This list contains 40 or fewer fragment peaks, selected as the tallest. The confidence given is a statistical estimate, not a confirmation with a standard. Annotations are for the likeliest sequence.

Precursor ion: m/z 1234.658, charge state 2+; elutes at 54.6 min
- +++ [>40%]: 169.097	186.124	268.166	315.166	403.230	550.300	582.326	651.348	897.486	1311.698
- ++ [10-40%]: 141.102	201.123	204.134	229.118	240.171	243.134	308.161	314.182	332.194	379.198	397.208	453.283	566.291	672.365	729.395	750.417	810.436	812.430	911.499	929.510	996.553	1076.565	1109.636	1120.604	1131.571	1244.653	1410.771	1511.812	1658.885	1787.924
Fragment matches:
169.097 → internal PA
268.166 → internal VPA
651.348 → y(6)
897.486 → y(8)
403.230 → y(4)
550.300 → y(5)
186.124 → y(2)-H2O
582.326 → internal PAVK(+57.02)E
1311.698 → y(12)
315.166 → y(3)-NH3
332.194 → y(3)
453.283 → internal PAVK(+57.02)
750.417 → y(7)
397.208 → b(4)
141.102 → internal PA-CO
204.134 → y(2)
201.123 → a(2)
1511.812 → y(14)
229.118 → b(2)
729.395 → internal PAVK(+57.02)EF
1658.885 → y(15)
1120.604 → y(20)++
379.198 → b(4)-H2O
308.161 → b(3)-H2O
810.436 → b(7)
1787.924 → y(16)
1410.771 → y(13)
1244.653 → b(11)
1109.636 → y(10)
996.553 → y(9)
314.182 → y(3)-H2O
What it could be:
1) EVPAVK(+57.02)EFTVSDLVFVTFAQGK [75%]
Neutral mass: 2467.301 Da

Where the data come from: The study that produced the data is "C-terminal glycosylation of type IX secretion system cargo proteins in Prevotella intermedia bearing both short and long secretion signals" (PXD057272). Source species: Prevotella intermedia ATCC 25611 = DSM 20706. Enzymatic digestion was performed using trypsin. Instrument used: Orbitrap Fusion Lumos.